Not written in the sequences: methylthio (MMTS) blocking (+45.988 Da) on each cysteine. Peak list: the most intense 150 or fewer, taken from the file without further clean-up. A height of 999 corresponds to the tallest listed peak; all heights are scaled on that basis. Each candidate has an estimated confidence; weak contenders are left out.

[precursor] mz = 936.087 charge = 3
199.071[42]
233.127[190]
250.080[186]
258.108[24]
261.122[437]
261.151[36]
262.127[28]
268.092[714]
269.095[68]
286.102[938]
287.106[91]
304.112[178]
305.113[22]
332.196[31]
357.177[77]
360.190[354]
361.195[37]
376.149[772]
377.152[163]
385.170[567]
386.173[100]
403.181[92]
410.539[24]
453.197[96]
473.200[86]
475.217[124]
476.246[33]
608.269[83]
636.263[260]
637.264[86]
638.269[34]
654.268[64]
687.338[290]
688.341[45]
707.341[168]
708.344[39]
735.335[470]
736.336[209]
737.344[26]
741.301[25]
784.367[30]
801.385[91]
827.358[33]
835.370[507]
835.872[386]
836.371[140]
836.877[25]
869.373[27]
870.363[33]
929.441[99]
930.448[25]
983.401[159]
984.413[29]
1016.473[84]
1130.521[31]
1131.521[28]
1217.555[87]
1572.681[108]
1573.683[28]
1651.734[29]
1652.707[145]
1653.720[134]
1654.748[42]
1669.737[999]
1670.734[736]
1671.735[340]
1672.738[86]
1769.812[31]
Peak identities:
y2 +NK: 261.15
y4 +SQ: 476.25
y6 +PN: 687.34
y7 +N: 801.39
y9 +GA: 929.44
y10 +S: 1016.47
y11 +N: 1130.52
y12 +S: 1217.56
y15 +PEE: 1572.68
y16 +P: 1669.74
y16²⁺: 835.37
b3 +[Acetyl]-SSS: 304.11
b4 +V: 403.18
y7-NH3: 784.37
y16-H2O: 1651.73
y16-NH3: 1652.71
b2-H2O: 199.07
b3-H2O: 286.10
b4-H2O: 385.17
int. PY-CO: 233.13
int. PY: 261.12
int. VPY: 360.19
int. PYD: 376.15
int. PPEE: 453.20
int. PYDP: 473.20
int. VPYD: 475.22
int. PYDPY: 636.26
int. PPEESN: 654.27
int. PYDPYV: 735.34
int. PY iso1: 262.13
b3-H2O iso1: 287.11
b3 iso1: 305.11
int. VPY iso1: 361.20
int. PYD iso1: 377.15
b4-H2O iso1: 386.17
int. PYDPY iso1: 637.26
int. PYDPY iso2: 638.27
y6 iso1: 688.34
int. PYDPYV iso1: 736.34
int. PYDPYV iso2: 737.34
y16²⁺ iso1: 835.87
y16²⁺ iso2: 836.37
y16²⁺ iso3: 836.88
y9 iso1: 930.45
y11 iso1: 1131.52
y15 iso1: 1573.68
y16-NH3 iso1: 1653.72
y16 iso1: 1670.73
y16 iso2: 1671.74
y16 iso3: 1672.74
Possible sequences: {"[Acetyl]-SSSVPYDPYVPPEESNSGANPNSQNK": "fairly confident, 90%"}
Modifications: acetylation on the N-terminus | Theoretical neutral mass: 2805.2366 Da | Bonds covered: 12 of 25 | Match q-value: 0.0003 | Protein: Synaptobrevin homolog 2 (SNC2, P33328) | Taxon: Saccharomyces cerevisiae | Neutral mass: 2805.239 Da

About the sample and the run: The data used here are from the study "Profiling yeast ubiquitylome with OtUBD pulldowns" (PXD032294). Derived from Saccharomyces cerevisiae. Sample conditions: material: whole cell lysate, affinity pulldown eluate; medium: YPD; time: mid-exponential phase. Digestion enzyme: trypsin. What were the spectra measured on? Q Exactive.